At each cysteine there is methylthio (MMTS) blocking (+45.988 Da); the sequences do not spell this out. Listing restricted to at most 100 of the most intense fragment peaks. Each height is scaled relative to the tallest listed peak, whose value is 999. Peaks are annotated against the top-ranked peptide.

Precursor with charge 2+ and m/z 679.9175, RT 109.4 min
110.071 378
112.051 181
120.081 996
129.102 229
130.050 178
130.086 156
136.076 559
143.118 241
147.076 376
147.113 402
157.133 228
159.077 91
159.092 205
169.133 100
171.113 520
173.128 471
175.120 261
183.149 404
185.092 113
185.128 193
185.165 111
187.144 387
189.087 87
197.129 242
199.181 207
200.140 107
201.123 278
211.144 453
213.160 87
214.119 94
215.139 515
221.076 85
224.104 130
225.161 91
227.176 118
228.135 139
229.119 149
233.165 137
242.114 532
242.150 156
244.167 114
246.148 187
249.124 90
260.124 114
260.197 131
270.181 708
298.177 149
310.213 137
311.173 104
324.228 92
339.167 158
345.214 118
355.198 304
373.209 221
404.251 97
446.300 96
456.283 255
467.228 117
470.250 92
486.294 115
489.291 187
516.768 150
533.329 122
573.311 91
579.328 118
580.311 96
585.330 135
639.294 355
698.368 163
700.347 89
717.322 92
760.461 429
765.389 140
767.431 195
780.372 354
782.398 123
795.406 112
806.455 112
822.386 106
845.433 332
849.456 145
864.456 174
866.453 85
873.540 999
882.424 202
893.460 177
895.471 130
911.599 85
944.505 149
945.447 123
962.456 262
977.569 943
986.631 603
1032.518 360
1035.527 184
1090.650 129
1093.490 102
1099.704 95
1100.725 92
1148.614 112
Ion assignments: 147.11 is y_1, 260.20 is y_2, 446.30 is y_4, 533.33 is y_5, 760.46 is y_7, 873.54 is y_8, 986.63 is y_9, 1099.70 is y_10, 159.08 is b_2, 260.12 is b_3, 373.21 is b_4, 486.29 is b_5, 129.10 is y_1-H2O, 130.09 is y_1-NH3, 242.11 is b_3-H2O, 355.20 is b_4-H2O, 345.21 is a_4
Best hit: GTTLIINLSSVLK
Confidence in the match: very strong
Precursor error: +1.8 ppm | Intensity explained: 21% | Backbone bonds with an ion: 9 of 12 | Residues the ladder does not order: G1-T2, N7-L8, S10-V11

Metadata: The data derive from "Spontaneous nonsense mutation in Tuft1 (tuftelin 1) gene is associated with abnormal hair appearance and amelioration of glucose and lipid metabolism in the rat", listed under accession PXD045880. Sample source (organism): Rattus norvegicus. Conditions of this sample: strain: BXH6 recombinant inbred; material: liver; genotype: Tuft1 nonsense mutant. The protease used was trypsin. These are HCD spectra acquired on Orbitrap Exploris 480.